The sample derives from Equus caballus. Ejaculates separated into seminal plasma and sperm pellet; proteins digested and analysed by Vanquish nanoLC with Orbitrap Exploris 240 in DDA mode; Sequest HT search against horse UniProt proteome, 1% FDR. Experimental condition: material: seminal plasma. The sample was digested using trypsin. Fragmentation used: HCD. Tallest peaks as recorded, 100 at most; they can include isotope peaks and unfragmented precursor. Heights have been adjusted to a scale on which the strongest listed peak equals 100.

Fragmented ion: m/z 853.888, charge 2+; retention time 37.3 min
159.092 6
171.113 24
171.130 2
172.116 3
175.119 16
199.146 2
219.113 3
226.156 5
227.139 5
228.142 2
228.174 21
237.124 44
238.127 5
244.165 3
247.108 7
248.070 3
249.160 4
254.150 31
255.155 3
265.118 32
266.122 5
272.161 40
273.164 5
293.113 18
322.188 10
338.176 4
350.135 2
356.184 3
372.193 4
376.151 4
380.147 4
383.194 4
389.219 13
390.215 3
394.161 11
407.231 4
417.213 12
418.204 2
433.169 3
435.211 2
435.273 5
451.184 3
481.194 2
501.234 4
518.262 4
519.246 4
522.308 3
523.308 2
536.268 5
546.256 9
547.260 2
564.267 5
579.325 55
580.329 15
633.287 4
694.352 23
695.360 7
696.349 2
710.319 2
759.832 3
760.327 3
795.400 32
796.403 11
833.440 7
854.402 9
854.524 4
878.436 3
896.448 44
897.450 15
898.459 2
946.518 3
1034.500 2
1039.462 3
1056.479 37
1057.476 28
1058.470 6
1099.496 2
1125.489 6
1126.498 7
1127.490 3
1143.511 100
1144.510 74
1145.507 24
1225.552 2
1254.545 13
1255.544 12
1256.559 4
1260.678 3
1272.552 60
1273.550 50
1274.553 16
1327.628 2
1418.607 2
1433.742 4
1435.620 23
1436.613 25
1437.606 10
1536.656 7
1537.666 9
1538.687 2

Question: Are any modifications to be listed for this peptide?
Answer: Yes, the peptide bears carbamidomethylation on C7.

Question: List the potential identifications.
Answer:
1) GLTYESC(+57.02)TTDGSLFR, probability 99%

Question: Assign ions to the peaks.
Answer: 175.119 (y1); 322.188 (y2); 435.273 (y3); 522.308 (y4); 579.325 (y5); 694.352 (y6); 795.400 (y7); 896.448 (y8); 1056.479 (y9); 1143.511 (y10); 1272.552 (y11); 1435.620 (y12); 1536.656 (y13); 171.113 (b2); 272.161 (b3); 564.267 (b5); 878.436 (y8-H2O); 1039.462 (y9-NH3); 1254.545 (y11-H2O); 759.832 (y13-H2O^2+); 254.150 (b3-H2O); 417.213 (b4-H2O); 546.256 (b5-H2O); 633.287 (b6-H2O); 244.165 (a3); 237.124 (internal-TY-CO); 247.108 (internal-TY-H2O); 248.070 (internal-SC(+57.02)); 265.118 (internal-TY); 293.113 (internal-YE); 376.151 (internal-TYE-H2O); 380.147 (internal-YES); 394.161 (internal-TYE); 481.194 (internal-TYES); 172.116 (b2 M+1); 238.127 (internal-TY-CO M+1); 255.155 (b3-H2O M+1); 266.122 (internal-TY M+1); 273.164 (b3 M+1); 547.260 (b5-H2O M+1); 580.329 (y5 M+1); 695.360 (y6 M+1); 760.327 (y13-H2O^2+ M+1); 796.403 (y7 M+1); 897.450 (y8 M+1); 898.459 (y8 M+2); 1057.476 (y9 M+1); 1058.470 (y9 M+2); 1144.510 (y10 M+1); 1145.507 (y10 M+2); 1255.544 (y11-H2O M+1); 1273.550 (y11 M+1); 1274.553 (y11 M+2); 1436.613 (y12 M+1); 1437.606 (y12 M+2); 1537.666 (y13 M+1)

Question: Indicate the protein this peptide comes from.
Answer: Fibronectin type-II domain-containing protein (A0A3Q2HEG1), residues 109 to 123.

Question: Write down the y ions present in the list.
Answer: y1, y2, y3, y4, y5, y6, y7, y8, y9, y10, y11, y12 and y13.

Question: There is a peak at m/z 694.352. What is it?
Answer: m/z 694.352 is labelled y6, which refers to the last 6 residues (DGSLFR), charge 1+.

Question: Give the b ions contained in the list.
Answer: b2, b3 and b5.